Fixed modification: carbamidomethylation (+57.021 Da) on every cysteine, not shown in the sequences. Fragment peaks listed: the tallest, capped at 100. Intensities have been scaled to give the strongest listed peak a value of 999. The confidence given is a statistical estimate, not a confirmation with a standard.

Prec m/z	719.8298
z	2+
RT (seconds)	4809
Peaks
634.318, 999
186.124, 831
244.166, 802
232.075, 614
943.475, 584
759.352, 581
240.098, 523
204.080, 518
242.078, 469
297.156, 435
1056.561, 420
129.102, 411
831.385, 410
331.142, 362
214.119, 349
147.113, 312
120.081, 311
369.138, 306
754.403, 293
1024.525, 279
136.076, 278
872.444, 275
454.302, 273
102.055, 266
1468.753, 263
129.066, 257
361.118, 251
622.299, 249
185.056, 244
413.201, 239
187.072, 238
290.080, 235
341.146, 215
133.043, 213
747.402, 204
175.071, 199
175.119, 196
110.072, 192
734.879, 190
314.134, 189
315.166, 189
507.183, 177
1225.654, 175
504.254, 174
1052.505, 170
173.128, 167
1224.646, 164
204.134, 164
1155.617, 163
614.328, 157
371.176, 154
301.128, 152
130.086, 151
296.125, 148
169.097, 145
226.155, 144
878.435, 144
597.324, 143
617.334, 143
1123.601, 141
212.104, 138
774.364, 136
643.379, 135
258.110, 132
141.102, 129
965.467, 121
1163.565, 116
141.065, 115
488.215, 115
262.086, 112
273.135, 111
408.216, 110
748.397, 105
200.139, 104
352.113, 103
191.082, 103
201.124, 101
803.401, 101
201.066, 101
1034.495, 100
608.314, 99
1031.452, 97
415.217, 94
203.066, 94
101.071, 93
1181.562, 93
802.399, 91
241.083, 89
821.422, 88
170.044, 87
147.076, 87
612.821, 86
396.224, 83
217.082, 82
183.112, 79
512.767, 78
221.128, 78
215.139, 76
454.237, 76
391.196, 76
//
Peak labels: 147.113 is y1 +K | 634.318 is y5 | 747.402 is y6 +L | 878.435 is y7 +M | 965.467 is y8 +S | 1052.505 is y9 +S | 1181.562 is y10 +E | 258.110 is b2 +EQ | 1031.452 is b9 | 129.102 is y1-H2O | 130.086 is y1-NH3 | 391.196 is y3-NH3 | 1034.495 is y9-H2O | 240.098 is b2-H2O | 241.083 is b2-NH3 | 369.138 is b3-H2O | 102.055 is a1 | 101.071 is immonium Q | 120.081 is immonium F
Putative peptide: EQESSMLPENFK
Match probability: 99%
Molecular formula: C61H95N15O23S
Share of listed intensity explained: 21%
Backbone bonds with an ion: 8 of 11
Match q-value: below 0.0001
Stretches of unproven order: E1-Q2, P8-E9, N10-F11

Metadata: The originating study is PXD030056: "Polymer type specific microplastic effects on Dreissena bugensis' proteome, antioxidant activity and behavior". Sample species: Dreissena rostriformis bugensis. Recorded for this sample: material: digestive gland. The digestion used trypsin. Measurements were performed with Q Exactive HF-X as the instrument.